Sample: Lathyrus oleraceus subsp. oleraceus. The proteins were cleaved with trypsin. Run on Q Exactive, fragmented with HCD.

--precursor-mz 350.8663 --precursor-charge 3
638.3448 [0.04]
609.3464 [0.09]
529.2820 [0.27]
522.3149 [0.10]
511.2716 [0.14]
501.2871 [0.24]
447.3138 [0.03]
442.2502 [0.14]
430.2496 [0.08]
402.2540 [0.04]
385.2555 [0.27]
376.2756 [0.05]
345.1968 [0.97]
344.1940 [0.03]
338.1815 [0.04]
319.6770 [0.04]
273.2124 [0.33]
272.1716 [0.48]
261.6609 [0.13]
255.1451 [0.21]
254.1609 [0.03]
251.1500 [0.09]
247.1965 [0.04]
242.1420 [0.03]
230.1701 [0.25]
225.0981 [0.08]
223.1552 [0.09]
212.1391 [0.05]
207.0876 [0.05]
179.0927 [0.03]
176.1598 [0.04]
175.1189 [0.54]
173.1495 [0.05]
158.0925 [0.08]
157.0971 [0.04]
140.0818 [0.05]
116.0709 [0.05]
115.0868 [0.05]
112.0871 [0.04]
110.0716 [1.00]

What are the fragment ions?
175.1189 is y1 | 272.1716 is y2 | 385.2555 is y3 | 522.3149 is y4 | 261.6609 is y4²⁺ | 609.3464 is y5 | 345.1968 is b1 | 442.2502 is b2 | 529.2820 is b3 | 158.0925 is y1-NH3 | 254.1609 is y2-H2O | 255.1451 is y2-NH3 | 511.2716 is b3-H2O | 501.2871 is a3 | 207.0876 is internal-SH-H2O | 223.1552 is internal-HL-CO | 225.0981 is internal-SH | 251.1500 is internal-HL | 338.1815 is internal-SHL | 110.0716 is H immonium | 112.0871 is R-NH3 immonium | 230.1701 is whole tag

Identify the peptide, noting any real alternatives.
(tmt)-DPSHLPR
How sure: highly likely, 90%